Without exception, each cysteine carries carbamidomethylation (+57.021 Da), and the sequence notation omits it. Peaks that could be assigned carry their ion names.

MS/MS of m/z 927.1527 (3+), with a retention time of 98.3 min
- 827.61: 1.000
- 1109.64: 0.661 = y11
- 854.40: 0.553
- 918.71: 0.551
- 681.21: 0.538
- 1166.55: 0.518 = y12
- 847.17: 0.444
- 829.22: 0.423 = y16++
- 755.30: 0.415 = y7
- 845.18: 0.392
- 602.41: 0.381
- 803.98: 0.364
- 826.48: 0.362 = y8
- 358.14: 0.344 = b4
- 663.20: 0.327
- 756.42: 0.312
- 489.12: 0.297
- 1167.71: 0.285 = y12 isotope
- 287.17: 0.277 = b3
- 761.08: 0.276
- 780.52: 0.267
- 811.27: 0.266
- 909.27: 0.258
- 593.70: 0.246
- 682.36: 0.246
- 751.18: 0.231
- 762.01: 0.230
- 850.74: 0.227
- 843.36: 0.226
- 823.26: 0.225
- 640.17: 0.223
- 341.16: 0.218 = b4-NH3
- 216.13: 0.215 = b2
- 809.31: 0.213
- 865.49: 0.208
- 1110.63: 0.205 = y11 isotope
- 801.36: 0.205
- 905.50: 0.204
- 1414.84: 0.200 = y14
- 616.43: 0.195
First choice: SQAAVGPACLPAELTFGPADAPLGLSLR (0.90)
Calculated mass: 2778.4375 Da; Error: -0.4 ppm; Matched intensity: 31%; Cleavages seen: 9 of 27; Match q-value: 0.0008; Protein match: Protein PEAK3 (PEAK3, Q6ZS72); Position in protein: 99-126; Species: Homo sapiens

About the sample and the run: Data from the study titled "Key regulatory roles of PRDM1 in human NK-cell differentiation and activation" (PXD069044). Sample from Homo sapiens. Recorded for this sample: material: primary NK cells; treatment: feeder cell co-culture; time: 28 days. enzyme=trypsin. Mass spectrometer Orbitrap Fusion Lumos, fragmentation HCD. The fragment scans are low resolution (about ±0.5 m/z).